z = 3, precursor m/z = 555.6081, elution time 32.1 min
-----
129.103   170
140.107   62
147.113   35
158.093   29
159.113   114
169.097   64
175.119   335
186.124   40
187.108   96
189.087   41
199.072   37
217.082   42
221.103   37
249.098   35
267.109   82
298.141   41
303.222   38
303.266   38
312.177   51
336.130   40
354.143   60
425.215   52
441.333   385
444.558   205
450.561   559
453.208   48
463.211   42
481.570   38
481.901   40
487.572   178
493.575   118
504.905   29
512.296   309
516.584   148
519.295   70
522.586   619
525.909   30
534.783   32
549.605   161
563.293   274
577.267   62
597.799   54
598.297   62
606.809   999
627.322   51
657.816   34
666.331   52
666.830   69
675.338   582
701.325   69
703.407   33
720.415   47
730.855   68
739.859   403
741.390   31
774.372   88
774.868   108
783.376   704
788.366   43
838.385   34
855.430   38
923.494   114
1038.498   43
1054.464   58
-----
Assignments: 175.119 is y1 +R | 312.177 is y2 +H | 512.296 is y4 +SL | 627.322 is y5 +D | 855.430 is y7 +DL | 534.783 is y9²⁺ +GR | 563.293 is y10²⁺ +G | 606.809 is y11²⁺ +S | 675.338 is y12²⁺ +H | 450.561 is y12³⁺ | 739.859 is y13²⁺ +E | 493.575 is y13³⁺ | 783.376 is y14²⁺ +S | 522.586 is y14³⁺ | 187.108 is b2 +VS | 453.208 is b4 +EH | 463.211 is b9²⁺ | 1038.498 is b10 +L | 577.267 is b11²⁺ +D | 158.093 is y1-NH3 | 597.799 is y11-H2O²⁺ | 598.297 is y11-NH3²⁺ | 666.331 is y12-H2O²⁺ | 666.830 is y12-NH3²⁺ | 730.855 is y13-H2O²⁺ | 774.372 is y14-H2O²⁺ | 774.868 is y14-NH3²⁺ | 169.097 is b2-H2O | 298.141 is b3-H2O | 159.113 is a2 | 425.215 is a4 | 549.605 is precursor-H2O³⁺ | 189.087 is SE-CO internal | 199.072 is SE-H2O internal | 217.082 is SE internal | 249.098 is EH-H2O internal | 267.109 is EH internal | 336.130 is SEH-H2O internal | 354.143 is SEH internal
First choice: VSEHSGGRDLDSLHR [99%]
Precursor error: -0.1 ppm
Matched intensity: 77%
Bond coverage: 12 of 14
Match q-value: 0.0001
Protein's organism: Homo sapiens
Residues the ladder does not order: G7-R8, S12-L13

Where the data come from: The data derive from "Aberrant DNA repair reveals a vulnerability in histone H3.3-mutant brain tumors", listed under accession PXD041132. In terms of species, the sample is from Homo sapiens. Sample details: strain: U2OS; material: cells (histone gel bands from total extract). Enzyme used for proteolysis: trypsin. Fragment spectra were generated by HCD and measured on Q Exactive HF.